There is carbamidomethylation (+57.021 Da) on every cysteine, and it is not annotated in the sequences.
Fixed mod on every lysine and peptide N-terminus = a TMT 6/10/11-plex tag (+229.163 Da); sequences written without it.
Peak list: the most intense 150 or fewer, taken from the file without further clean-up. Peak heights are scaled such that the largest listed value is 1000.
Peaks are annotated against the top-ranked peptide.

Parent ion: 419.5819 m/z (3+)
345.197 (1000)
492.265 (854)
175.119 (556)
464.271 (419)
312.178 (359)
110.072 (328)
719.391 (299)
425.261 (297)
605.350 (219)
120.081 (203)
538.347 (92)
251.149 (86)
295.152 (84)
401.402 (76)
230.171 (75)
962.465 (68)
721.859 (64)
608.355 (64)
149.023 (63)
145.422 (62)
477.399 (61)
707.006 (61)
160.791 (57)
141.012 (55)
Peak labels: {"175.119": "y1 +R", "312.178": "y2 +H", "425.261": "y3 +L", "538.347": "y4 +I", "345.197": "b1 +D", "492.265": "b2 +F", "605.350": "b3 +I", "719.391": "b4 +N", "295.152": "y2-17", "464.271": "a2", "251.149": "int LH", "110.072": "imm H", "120.081": "imm F", "230.171": "intact tag"}
Shortlist:
1. DFINILHR	0.99
Chemical formula: C55[13C]4H94N15[15N]O14
Mass error: -0.1 ppm
Measured neutral mass: 1255.724 Da
Termini: one end was not made by the enzyme
Residues whose order the peaks leave open: none

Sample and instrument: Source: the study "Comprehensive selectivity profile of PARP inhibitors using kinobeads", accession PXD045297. The sample derives from Homo sapiens. Sample details: material: lysate mix of HEK293, K-562, HepG2 cells and placenta; method: kinobeads pull-down, TMT labelled. Proteolysis: trypsin.